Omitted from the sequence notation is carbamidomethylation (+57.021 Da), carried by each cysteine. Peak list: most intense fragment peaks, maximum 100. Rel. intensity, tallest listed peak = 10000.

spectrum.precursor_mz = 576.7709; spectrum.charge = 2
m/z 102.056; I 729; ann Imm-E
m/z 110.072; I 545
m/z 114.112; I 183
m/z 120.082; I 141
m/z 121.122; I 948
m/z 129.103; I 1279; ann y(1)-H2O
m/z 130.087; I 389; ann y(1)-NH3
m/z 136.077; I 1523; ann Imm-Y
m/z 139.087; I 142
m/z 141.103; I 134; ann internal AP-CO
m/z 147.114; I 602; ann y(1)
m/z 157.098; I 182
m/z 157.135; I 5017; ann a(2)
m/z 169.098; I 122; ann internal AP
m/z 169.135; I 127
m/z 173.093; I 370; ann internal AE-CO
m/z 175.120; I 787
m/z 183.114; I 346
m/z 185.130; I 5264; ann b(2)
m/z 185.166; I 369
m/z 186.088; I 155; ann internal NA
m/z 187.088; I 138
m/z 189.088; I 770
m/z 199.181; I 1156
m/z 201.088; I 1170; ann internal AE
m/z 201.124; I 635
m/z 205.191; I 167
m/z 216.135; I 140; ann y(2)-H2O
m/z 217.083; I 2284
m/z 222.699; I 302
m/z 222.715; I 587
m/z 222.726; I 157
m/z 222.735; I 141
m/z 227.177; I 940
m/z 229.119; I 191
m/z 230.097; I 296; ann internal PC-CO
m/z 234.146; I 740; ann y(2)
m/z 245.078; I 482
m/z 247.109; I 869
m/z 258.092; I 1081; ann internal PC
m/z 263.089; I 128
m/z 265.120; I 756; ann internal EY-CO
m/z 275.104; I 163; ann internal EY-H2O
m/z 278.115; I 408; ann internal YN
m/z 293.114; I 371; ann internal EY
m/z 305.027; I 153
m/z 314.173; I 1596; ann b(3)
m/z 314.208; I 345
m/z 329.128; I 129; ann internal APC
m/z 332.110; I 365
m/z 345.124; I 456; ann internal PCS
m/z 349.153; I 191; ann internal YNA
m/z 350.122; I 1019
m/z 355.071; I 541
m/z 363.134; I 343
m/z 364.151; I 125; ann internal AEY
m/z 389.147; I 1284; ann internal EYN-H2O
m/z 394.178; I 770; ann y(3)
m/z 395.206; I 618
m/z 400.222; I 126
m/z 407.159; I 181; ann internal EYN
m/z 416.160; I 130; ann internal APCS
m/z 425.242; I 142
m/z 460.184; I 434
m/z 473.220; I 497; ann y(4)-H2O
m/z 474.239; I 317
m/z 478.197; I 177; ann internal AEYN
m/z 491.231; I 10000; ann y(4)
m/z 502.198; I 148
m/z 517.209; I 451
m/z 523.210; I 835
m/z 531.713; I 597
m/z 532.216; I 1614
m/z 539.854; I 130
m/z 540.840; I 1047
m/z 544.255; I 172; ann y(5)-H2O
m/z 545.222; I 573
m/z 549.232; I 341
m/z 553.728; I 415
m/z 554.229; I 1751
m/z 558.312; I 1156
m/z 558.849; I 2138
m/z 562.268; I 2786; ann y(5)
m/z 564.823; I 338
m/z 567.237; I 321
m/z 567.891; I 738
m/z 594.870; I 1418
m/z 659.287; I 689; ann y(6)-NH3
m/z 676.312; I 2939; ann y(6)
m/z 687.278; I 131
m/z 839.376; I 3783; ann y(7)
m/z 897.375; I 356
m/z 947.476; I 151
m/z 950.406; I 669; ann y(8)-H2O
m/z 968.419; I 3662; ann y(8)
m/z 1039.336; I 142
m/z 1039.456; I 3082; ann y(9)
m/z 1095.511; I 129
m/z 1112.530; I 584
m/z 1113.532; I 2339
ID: IAEYNAPCSK
Posterior probability: 99%
Formula: C49H77N13O17S; Monoisotopic mass: 1151.5281 Da; Precursor error: -0.7 ppm; Explained intensity: 61%; Bond coverage: 9 of 9; Species: Homo sapiens

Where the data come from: Organism: Homo sapiens. Experimental condition: material: kidney tissue; method: LC-MS/MS, Q Exactive HF. The data were collected using HCD fragmentation.